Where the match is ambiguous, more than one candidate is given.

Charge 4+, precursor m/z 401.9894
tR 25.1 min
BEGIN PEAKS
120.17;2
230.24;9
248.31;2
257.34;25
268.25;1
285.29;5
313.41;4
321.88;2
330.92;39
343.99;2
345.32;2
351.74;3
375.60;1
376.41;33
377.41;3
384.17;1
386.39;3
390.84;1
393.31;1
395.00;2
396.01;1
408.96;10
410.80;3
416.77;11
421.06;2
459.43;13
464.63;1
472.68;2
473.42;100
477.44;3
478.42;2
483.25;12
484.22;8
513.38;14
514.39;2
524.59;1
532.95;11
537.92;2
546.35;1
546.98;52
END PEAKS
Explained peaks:
ion	m/z
y1	376.41
y2	513.38
y2++	257.34
y3++	330.92
b2++	351.74
b3++	408.96
b4++	473.42
b5++	546.98
y4-H2O++	386.39
b5-H2O++	537.92
imm F	120.17
y1 M+1	377.41
y2 M+1	514.39
Ranking:
1. (tmt)-DK(tmt)NEFHK(tmt) - 0.99
Mods: a TMT 6/10/11-plex tag on the N-terminus, a TMT 6/10/11-plex tag on K2 and a TMT 6/10/11-plex tag on K7
Chemical formula: C64[13C]12H120N15[15N]3O19
Monoisotopic mass: 1603.9291 Da
Bonds covered: 5 of 6
Source protein: Ribosome biogenesis protein WDR12 (WDR12, Q9GZL7)
Taxon: Homo sapiens
Neutral mass: 1603.928 Da
Residues the ladder does not order: D1-K2

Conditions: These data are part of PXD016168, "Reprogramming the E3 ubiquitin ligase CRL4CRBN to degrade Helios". The sample derives from Homo sapiens. Recorded for this sample: run type: fraction series; strain: Jurkat; material: cells; health: T-cell acute lymphoblastic leukemia cell line; time: 4 hours; tmt channels: vehicle (DMSO) x3, ALV1 1 µM, ALV2 1 µM; fraction: 24. The protein sample was treated with trypsin for digestion. The instrument in this experiment was Orbitrap Fusion Lumos; ions were fragmented by CID. Fragment tolerance: 0.5 m/z.